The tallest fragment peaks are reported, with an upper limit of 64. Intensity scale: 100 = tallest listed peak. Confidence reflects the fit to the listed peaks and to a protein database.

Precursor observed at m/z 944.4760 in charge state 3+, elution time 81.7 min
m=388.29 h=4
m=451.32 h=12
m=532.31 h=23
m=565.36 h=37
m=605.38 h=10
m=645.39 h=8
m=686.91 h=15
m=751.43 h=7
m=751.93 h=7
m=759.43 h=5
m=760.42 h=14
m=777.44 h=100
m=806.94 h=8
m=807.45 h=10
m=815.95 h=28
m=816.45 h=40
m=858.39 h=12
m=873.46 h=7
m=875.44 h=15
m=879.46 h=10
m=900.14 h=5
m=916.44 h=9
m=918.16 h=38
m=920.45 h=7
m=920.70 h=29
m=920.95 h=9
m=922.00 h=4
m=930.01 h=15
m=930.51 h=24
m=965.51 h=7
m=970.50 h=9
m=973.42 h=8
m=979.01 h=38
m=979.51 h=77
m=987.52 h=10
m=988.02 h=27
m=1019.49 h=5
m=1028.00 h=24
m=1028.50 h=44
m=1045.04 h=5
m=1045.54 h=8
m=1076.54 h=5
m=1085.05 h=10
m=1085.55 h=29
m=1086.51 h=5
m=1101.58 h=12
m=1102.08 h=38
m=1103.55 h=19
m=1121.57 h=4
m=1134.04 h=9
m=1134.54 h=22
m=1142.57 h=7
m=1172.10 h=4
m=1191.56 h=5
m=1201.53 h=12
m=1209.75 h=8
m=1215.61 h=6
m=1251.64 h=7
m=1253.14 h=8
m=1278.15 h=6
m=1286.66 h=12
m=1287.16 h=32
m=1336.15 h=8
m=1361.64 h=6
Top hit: [+304.2071]-SGT[+79.9663]LDDIDEEYK[+304.2071]PDNK[+304.2071], probability 0.55; else [+304.2071]-S[+79.9663]GTLDDIDEEYK[+304.2071]PDNK[+304.2071], probability 0.45
Too few site-determining ions to place the modification firmly.
Protein match: Protein phosphatase inhibitor 2 (PF3D7_0320000, C0H480)
Location: 115-130
Matched peaks (top candidate): {"777.44": "y4", "979.51": "b12-H3PO4++ iso1", "1028.50": "b12++ iso1", "816.45": "y8++ iso1", "979.01": "b12-H3PO4++", "565.36": "y2", "815.95": "y8++", "1028.00": "b12++", "930.51": "y10++ iso1", "532.31": "b3-H3PO4", "1134.54": "b14++ iso1", "1103.55": "b8-H3PO4", "930.01": "y10++", "875.44": "b6-H3PO4", "686.91": "y6++", "760.42": "b5-H3PO4", "451.32": "y1", "1201.53": "b8", "858.39": "b5", "1101.58": "y13++", "807.45": "y8-H2O++ iso1", "987.52": "y11++", "1085.05": "b14-H3PO4++", "605.38": "y5++", "1134.04": "b14++", "973.42": "b6", "645.39": "b4-H3PO4", "1045.54": "y12++ iso1", "806.94": "y8-H2O++", "1209.75": "y5", "751.93": "y7++ iso1", "751.43": "y7++", "873.46": "y9++", "1361.64": "b10-H3PO4", "1019.49": "b12-NH3++", "759.43": "y4-H2O", "1086.51": "b7", "1045.04": "y12++"}

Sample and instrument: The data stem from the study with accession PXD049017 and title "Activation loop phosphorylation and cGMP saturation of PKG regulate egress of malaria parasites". The sample material stems from Plasmodium falciparum 3D7. Sample conditions: strain: 3D7; material: schizonts; treatment: compound 2 for 2 h then washout for 15 min; extract: phosphopeptides (SMOAC TiO2 and Fe-NTA), high pH reversed-phase fraction; tmt mix: PKG-GFP control, pkg T695A and pkg T695E lines (rapamycin treated), 3 biological x 2 technical replicates; fraction: 4. Protease for the digest: trypsin. Precursors were fragmented using CID; instrument: Orbitrap Eclipse.